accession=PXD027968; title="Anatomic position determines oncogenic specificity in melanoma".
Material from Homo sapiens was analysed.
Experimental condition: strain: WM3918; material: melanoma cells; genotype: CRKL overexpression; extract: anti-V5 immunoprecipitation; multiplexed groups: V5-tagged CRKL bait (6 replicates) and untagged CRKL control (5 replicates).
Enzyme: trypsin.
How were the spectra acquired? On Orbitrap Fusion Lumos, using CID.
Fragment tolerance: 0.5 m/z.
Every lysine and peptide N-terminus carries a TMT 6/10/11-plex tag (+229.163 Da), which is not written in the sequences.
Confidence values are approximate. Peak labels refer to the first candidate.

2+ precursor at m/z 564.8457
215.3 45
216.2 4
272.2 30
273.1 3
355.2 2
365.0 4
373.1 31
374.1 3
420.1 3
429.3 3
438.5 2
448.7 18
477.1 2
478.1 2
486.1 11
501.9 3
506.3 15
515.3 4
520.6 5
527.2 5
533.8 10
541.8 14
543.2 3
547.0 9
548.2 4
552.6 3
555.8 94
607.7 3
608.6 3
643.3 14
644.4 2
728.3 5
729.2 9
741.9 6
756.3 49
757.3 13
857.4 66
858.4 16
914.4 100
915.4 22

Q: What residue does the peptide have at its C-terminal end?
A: Valine (V).

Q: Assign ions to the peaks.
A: {"y2 +PV": 215.3, "y3 +G": 272.2, "y4 +T": 373.1, "y5 +L": 486.1, "b3 +LAT": 515.3, "b4 +Q": 643.3, "b5 +L": 756.3, "b6 +T": 857.4, "b7 +G": 914.4, "y4-H2O": 355.2, "parent-H2O²⁺": 555.8, "y4 M+1": 374.1, "b4 M+1": 644.4, "b5 M+1": 757.3, "b6 M+1": 858.4, "b7 M+1": 915.4}

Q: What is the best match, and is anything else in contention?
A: LATQLTGPV (confident)

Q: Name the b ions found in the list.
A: b3, b4, b5, b6 and b7.

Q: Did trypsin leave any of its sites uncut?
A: Zero.

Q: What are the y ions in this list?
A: y2, y3, y4 and y5.

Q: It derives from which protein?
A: Large ribosomal subunit protein eL13 (RPL13, P26373), residues 146 to 154.